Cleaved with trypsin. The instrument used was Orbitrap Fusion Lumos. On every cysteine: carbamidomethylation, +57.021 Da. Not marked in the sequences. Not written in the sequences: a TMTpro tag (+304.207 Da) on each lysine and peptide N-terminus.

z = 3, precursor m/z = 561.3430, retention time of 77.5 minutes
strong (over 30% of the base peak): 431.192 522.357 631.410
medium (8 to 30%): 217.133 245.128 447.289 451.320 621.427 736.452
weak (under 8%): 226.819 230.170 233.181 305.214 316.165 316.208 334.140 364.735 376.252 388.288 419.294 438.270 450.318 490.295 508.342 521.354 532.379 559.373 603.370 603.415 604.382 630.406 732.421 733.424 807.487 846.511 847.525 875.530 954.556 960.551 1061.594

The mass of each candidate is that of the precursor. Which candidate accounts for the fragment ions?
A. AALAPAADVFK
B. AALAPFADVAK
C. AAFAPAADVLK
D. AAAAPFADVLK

It's B: AALAPFADVAK. b and y ions matched to peaks: 5 for A, 11 for B, 3 for C and 3 for D.

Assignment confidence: confident
Interpreted peaks:
217.133 int PF-CO
245.128 int PF
305.214 cleaved tag
316.165 int APF
334.140 int FAD
376.252 b1
419.294 a2
431.192 int PFAD
447.289 b2
451.320 y1
522.357 y2
532.379 a3
603.415 y3-H2O
621.427 y3
631.410 b4
736.452 y4
807.487 y5
875.530 b6
954.556 y6
1061.594 b8